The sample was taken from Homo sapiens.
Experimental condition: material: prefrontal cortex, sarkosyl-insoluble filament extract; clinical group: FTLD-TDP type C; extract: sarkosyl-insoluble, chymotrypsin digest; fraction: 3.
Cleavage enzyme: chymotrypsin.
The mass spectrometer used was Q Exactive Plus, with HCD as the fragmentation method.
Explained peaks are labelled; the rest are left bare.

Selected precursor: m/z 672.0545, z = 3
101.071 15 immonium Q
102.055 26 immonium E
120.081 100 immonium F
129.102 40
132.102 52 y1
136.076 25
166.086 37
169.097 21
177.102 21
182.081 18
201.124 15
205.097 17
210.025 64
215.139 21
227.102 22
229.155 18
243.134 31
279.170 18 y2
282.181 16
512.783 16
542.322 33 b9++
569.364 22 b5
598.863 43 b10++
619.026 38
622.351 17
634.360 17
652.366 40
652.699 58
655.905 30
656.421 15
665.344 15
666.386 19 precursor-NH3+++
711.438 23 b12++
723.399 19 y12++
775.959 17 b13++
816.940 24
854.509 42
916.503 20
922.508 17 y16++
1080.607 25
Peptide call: K(me3)GIIDC(cam)VVRIPKEQGFL
Estimated probability: 45%
Could also be: -
Neutral mass: 2013.142 Da